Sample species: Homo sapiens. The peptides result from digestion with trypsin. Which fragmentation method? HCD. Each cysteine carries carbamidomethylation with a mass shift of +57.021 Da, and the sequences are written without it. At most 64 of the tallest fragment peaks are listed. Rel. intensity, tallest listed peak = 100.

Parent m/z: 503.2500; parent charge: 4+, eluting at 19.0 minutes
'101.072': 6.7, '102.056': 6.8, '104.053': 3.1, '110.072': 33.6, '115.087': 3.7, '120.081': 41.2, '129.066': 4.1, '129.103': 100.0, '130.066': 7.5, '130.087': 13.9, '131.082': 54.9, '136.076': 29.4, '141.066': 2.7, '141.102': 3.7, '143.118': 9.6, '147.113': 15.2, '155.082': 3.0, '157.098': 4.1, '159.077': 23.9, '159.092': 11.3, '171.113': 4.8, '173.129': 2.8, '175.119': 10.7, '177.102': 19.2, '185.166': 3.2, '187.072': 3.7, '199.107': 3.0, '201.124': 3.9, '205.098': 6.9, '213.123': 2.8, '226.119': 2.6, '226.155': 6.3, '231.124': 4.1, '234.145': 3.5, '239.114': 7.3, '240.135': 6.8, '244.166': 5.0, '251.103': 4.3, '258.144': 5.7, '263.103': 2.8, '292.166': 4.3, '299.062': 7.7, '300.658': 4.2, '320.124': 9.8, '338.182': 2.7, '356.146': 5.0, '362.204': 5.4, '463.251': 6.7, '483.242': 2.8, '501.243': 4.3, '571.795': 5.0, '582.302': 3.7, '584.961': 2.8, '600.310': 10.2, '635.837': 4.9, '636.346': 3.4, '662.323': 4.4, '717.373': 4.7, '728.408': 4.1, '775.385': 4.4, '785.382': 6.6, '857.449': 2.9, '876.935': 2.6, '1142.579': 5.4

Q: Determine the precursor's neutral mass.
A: 2008.971 Da, which is the difference m/z − 1.00728 multiplied by 4.

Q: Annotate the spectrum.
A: {"y1": 147.113, "y3": 362.204, "y4": 463.251, "y5": 600.310, "y5++": 300.658, "y6": 728.408, "y7": 857.449, "y10": 1142.579, "y10++": 571.795, "y11++": 635.837, "y12++": 717.373, "y15++": 876.935, "y15+++": 584.961, "b2": 159.077, "b3": 258.144, "y1-H2O": 129.103, "y1-NH3": 130.087, "y5-H2O": 582.302, "b2-H2O": 141.066, "b3-H2O": 240.135, "a2": 131.082, "AV-CO internal": 143.118, "VG internal": 157.098, "AV internal": 171.113, "GF-CO internal": 177.102, "GE internal": 187.072, "GF internal": 205.098, "HT internal": 239.114, "FD internal": 263.103, "YK internal": 292.166, "GFD internal": 320.124, "imm. Q": 101.072, "imm. E": 102.056, "imm. H": 110.072, "imm. F": 120.081, "imm. Y": 136.076}

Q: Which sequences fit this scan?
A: SAVGFDYKGEVEKHTSQK
Assignment confidence: 0.90

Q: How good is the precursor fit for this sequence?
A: The calculated value is m/z 503.2536, and the resulting error is -7.2 ppm.

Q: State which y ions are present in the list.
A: y1, y3, y4, y5, y6, y7, y10, y11, y12 and y15.

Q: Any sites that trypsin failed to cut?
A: 2 (after K8 and K13).